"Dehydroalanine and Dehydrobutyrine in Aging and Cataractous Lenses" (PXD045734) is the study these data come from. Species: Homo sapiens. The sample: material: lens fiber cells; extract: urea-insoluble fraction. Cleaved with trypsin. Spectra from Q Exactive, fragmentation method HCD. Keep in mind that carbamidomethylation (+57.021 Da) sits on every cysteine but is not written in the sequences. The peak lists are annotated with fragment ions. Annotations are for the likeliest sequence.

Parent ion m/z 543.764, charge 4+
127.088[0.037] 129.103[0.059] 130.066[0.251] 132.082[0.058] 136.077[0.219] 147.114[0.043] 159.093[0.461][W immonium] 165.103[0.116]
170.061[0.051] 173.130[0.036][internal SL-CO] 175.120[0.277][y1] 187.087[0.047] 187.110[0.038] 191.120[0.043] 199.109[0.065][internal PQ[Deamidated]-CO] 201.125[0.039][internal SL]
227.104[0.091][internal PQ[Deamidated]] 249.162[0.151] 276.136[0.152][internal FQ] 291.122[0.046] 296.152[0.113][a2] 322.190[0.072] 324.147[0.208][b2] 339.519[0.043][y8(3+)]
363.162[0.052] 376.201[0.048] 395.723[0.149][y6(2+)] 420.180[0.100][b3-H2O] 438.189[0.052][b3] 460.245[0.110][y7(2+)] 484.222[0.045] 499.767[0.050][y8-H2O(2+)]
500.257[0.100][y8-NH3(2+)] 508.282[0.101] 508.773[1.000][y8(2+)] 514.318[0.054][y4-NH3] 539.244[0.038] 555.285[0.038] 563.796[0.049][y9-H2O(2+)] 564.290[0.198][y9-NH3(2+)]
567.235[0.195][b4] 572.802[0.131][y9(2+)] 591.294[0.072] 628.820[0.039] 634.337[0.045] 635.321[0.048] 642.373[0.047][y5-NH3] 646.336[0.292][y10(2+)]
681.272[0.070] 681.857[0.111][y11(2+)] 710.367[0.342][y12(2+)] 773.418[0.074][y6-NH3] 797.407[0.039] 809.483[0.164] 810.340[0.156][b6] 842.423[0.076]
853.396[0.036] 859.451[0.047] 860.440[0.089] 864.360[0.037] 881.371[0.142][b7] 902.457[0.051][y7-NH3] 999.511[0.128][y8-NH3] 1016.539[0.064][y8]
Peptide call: HWNEWGAFQPQ[Deamidated]MQSLRR
Match probability: 98%
Formula: C97H138N30O26S
Backbone bonds with an ion: 11 of 16
Protein: Beta-crystallin B1 (CRYBB1, P53674)
Protein's organism: Homo sapiens